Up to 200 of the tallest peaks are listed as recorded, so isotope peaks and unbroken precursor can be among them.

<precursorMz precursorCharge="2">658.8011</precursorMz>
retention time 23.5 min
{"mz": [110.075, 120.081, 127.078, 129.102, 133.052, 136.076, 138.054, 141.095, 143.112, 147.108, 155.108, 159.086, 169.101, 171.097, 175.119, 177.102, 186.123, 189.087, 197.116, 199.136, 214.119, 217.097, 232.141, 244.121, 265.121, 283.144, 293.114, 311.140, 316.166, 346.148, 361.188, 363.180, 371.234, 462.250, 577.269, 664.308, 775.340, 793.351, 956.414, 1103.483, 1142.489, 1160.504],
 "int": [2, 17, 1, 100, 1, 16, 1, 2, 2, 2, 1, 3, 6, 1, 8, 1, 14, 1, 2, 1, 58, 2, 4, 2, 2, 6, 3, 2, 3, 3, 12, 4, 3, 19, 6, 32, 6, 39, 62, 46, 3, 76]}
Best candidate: [Carbamidomethyl]-VGFYESDVMGR, 0.85
Molecular formula: C57H85N15O19S
Calculated monoisotopic mass: 1315.5867 Da
Mass error: +0.7 ppm
Explained intensity: 91%
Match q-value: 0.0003
Organism: Homo sapiens
Neutral mass: 1315.588 Da
Order not fixed by the main ion series: S6-D7
Assignments: 120.081 (F immonium) | 129.102 (a1) | 136.076 (Y immonium) | 175.119 (y1) | 186.123 (a2) | 214.119 (b2) | 232.141 (y2) | 283.144 (int(FY-CO)) | 293.114 (int(YE)) | 311.140 (int(FY)) | 361.188 (b3) | 363.180 (y3) | 462.250 (y4) | 664.308 (y6) | 775.340 (y7-H2O) | 793.351 (y7) | 956.414 (y8) | 1103.483 (y9) | 1142.489 (b10) | 1160.504 (y10)

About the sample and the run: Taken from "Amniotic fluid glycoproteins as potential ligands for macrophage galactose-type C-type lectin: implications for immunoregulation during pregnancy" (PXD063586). This one is from Homo sapiens. Proteins were cut into peptides with trypsin. The instrument was Orbitrap Exploris 480.